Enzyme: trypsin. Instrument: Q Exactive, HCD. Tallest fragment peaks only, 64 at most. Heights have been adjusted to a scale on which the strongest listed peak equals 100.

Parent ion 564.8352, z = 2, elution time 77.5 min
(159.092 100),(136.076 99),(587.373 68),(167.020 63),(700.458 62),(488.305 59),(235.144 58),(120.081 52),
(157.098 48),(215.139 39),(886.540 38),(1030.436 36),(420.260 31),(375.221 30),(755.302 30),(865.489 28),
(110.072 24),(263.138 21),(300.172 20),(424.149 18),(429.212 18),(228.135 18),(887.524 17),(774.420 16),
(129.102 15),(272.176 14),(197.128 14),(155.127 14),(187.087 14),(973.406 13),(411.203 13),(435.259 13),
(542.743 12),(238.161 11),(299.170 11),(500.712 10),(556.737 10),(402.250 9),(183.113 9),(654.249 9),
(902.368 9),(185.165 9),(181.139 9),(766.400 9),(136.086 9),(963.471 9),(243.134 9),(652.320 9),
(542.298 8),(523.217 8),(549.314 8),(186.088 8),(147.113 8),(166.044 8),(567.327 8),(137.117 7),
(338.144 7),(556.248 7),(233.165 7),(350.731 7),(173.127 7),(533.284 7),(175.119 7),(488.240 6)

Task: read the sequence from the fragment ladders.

Taking the precursor at m/z 564.8352 with its charge of 2+, we get a neutral mass of 1127.656 Da.

y ladder as read from the C-terminus, with water plus a proton (19.018) as the base:
y1 181.139: +162.121 = R(+6.02)
y2 238.161: +57.022 = G
y3 375.221: +137.060 = H
y4 488.305: +113.084 = L/I
y5 587.373: +99.068 = V
y6 700.458: +113.085 = L/I
y7 886.540: +186.082 = W
Delta mass, final y ion to intact peptide (MH+): 242.12 = possibly E + L/I, or K + N (order not shown)

b ions, from the N-terminus, starting at a proton (1.007):
b2 243.134: +242.127 = possibly E + L/I, or K + N (order not shown)
b3 429.212: +186.078 = W
b4 542.298: +113.086 = L/I

The steps fix {242.127}WLVLHGR(+6), where a mass stands for residues that they leave open. Read L as L or I.

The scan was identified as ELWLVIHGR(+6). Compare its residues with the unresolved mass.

- EL: calculated 242.127, observed 242.127
Its calculated mass is 1127.655 Da, and the precursor gives 1127.656.

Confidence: 99%
Identified fragments: 181.139: y1; 238.161: y2; 375.221: y3; 488.305: y4; 587.373: y5; 700.458: y6; 350.731: y6^2; 886.540: y7; 243.134: b2; 429.212: b3; 542.298: b4; 435.259: y7-NH3^2; 411.203: b3-H2O; 215.139: a2; 110.072: immonium H; 159.092: immonium W